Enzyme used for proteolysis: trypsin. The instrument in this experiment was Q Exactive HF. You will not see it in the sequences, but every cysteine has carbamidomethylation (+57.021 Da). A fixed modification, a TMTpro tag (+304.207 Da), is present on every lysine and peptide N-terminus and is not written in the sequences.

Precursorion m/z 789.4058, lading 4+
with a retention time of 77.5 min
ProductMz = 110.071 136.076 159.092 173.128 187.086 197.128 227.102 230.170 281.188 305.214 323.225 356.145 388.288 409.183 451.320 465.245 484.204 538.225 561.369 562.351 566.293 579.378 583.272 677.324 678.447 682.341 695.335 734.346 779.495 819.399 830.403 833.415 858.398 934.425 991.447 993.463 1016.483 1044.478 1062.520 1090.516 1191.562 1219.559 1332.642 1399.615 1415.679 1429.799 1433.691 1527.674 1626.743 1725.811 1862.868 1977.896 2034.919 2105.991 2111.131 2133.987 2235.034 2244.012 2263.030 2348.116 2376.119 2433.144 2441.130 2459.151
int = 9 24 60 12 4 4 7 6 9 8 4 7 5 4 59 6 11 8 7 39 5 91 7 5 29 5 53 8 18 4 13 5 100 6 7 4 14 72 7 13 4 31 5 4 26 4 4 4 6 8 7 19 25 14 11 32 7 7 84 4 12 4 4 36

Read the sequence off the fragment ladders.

With a charge of 4+, the precursor at m/z 789.4058 amounts to 3153.594 Da as a neutral molecule.

y series, read from the C-terminus, beginning at water plus a proton (19.018):
y1 451.320: +432.302 = K(+304.21)
y2 579.378: +128.058 = Q
y3 678.447: +99.069 = V
y4 779.495: +101.048 = T
y? 1429.799: +650.304 = a gap (residues unknown)
y? 2111.131: +681.332 = a gap (residues unknown)
Delta mass, final y ion to intact peptide (MH+): 1043.47 = a gap (residues unknown)

b series read N-terminus first; origin at a proton (1.007):
b1 465.245: +464.238 = C(+57.02) with the terminal +304.21
b2 566.293: +101.048 = T
b3 695.335: +129.042 = E
b4 858.398: +163.063 = Y
b5 1044.478: +186.080 = W
b? 1399.615: +355.137 = a gap (residues unknown)
b? 1527.674: +128.059 = Q
b? 1626.743: +99.069 = V
b? 1725.811: +99.068 = V
b? 1862.868: +137.057 = H
b? 1977.896: +115.028 = D
b? 2034.919: +57.023 = G
b? 2133.987: +99.068 = V
b? 2263.030: +129.043 = E
b? 2376.119: +113.089 = L/I

What the steps support is CTEYW(355.137 Da)QVVHDGVELTVQK; they leave the rest open. Leu and Ile weigh the same, so both are written L.

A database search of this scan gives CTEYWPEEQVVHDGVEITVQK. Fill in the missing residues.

355.137 = PEE (calculated 355.138)
The peptide's calculated mass is 3153.594 Da.

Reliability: very strong
What each peak is: [(451.320, "y1"), (579.378, "y2"), (678.447, "y3"), (779.495, "y4"), (1429.799, "y10"), (2111.131, "y16"), (465.245, "b1"), (566.293, "b2"), (695.335, "b3"), (858.398, "b4"), (1044.478, "b5"), (1399.615, "b8"), (1527.674, "b9"), (1626.743, "b10"), (1725.811, "b11"), (1862.868, "b12"), (1977.896, "b13"), (2034.919, "b14"), (2133.987, "b15"), (2263.030, "b16"), (2376.119, "b17"), (561.369, "y2-18"), (562.351, "y2-17"), (677.324, "b3-18"), (2459.151, "b18-18"), (830.403, "a4"), (1016.483, "a5"), (2105.991, "a15"), (2235.034, "a16"), (2348.116, "a17"), (227.102, "int. PE"), (356.145, "int. PEE"), (409.183, "int. VHDG"), (484.204, "int. PEEQ"), (583.272, "int. PEEQV"), (682.341, "int. PEEQVV"), (110.071, "immonium H"), (136.076, "immonium Y"), (159.092, "immonium W"), (305.214, "intact tag")]